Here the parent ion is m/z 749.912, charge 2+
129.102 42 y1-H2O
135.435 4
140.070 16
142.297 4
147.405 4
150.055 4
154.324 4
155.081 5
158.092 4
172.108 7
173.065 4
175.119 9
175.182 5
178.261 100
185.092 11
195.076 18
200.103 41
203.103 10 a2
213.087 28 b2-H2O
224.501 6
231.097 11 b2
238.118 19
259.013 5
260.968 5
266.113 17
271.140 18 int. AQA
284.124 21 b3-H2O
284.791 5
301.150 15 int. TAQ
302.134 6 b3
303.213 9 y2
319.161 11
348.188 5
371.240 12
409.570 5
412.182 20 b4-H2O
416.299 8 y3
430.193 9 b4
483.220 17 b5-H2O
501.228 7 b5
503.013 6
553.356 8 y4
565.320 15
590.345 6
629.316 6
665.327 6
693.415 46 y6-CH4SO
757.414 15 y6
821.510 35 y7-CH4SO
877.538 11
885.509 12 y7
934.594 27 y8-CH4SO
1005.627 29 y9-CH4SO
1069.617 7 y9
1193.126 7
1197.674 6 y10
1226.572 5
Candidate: ETAQAIKGM(ox)HIRK [high]
Modified residues: oxidation on M9; Theoretical neutral mass: 1497.8086 Da; Bond coverage: 9 of 12; Protein match: Large ribosomal subunit protein uL22 (RPL17, P18621); Location: 31-43; Protein's organism: Homo sapiens; Observed mass: 1497.809 Da; Residues the ladder does not order: E1-T2, G8-M9, R12-K13

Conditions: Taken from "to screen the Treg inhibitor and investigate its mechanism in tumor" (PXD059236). Biological source: Homo sapiens. Digested with trypsin. Note that the data were acquired on Orbitrap Fusion Lumos with HCD fragmentation.